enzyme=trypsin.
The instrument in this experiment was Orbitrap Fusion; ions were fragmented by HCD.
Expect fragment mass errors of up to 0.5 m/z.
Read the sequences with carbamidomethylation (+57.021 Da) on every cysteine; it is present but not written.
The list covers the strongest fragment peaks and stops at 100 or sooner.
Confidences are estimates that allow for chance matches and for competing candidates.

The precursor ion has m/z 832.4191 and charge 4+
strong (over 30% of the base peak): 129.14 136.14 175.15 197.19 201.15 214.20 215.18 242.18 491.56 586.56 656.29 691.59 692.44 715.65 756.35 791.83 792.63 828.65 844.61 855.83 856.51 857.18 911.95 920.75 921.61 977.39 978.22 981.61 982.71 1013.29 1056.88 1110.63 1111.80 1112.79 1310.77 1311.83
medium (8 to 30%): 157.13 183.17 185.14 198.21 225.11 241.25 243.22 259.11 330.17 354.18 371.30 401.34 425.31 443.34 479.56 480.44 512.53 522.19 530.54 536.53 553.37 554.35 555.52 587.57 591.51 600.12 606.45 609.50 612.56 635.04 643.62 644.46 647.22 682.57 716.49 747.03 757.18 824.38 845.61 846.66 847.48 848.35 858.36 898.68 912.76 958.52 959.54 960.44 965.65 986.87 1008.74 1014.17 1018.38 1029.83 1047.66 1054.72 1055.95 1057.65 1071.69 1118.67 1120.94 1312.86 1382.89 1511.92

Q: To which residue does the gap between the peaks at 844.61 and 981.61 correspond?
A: The match is histidine (H): gap 137.00, residue mass 137.06.

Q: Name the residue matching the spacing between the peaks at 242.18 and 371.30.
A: The observed gap, 129.12, agrees with the residue mass of glutamate (E), 129.04.

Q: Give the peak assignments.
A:
175.15 y1
401.34 y3
201.15 y3²⁺
586.56 y5
715.65 y6
844.61 y7
981.61 y8
491.56 y8²⁺
1110.63 y9
612.56 y10²⁺
1310.77 y11
691.59 y12²⁺
791.83 y14²⁺
855.83 y15²⁺
920.75 y16²⁺
977.39 y17²⁺
1055.95 y19²⁺
242.18 b2
371.30 b3
157.13 y1-H2O
225.11 b2-NH3
354.18 b3-NH3
425.31 b4-NH3
553.37 b5-H2O
554.35 b5-NH3
958.52 b8-NH3
214.20 a2

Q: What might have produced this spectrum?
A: QLEAEKM(ox)ELQSALEEAEASLEHEEGKILR - almost certain, 99%